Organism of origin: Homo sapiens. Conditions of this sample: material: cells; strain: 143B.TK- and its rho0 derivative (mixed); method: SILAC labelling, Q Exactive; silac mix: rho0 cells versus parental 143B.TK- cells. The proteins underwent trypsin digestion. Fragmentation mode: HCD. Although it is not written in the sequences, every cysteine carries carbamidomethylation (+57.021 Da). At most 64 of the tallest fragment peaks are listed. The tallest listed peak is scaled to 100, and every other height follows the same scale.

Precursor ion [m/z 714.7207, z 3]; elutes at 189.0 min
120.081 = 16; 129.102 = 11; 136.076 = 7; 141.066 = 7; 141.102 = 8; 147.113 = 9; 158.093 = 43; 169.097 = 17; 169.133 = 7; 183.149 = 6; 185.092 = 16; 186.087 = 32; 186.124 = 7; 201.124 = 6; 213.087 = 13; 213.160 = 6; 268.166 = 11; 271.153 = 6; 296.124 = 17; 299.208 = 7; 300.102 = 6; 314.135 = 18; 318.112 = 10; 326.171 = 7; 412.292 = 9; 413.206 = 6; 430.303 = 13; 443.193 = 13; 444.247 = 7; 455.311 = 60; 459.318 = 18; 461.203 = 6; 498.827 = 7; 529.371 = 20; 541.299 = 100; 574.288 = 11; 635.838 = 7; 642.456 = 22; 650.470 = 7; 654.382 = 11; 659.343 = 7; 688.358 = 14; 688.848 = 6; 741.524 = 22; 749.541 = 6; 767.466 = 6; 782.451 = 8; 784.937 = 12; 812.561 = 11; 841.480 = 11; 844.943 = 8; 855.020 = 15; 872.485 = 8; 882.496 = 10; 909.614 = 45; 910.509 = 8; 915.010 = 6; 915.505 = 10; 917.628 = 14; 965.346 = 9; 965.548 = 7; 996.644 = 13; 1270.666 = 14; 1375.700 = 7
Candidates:
1. DPTFLGKLPSGFDLIPPAEK (0.99)
Elemental formula: C101H156N22O29; Calculated monoisotopic mass: 2141.1409 Da; Error: -0.3 ppm; Explained intensity: 41%; Bond coverage: 11 of 19; Source protein: Protein TASOR 2 (TASOR2, Q5VWN6); Position in protein: 232-251; Taxon: Homo sapiens
Peak identities: y5 = 541.299, b3 = 314.135, b3-H2O = 296.124, a2 = 185.092, immonium F = 120.081, y12 = 1270.666, b2 = 213.087, b4-H2O = 443.193, y15++ = 784.937, y16++ = 841.480, b5 = 574.288, y1-H2O = 129.102, y6 = 654.382, y17++ iso1 = 915.505, y8 = 882.496, LGKL internal = 412.292, y1 = 147.113, b8 = 872.485, LGK internal = 299.208, y12++ = 635.838, y4 = 444.247, b13 = 1375.700, y7 = 767.466, y17++ = 915.010, y5++ = 271.153, b4 = 461.203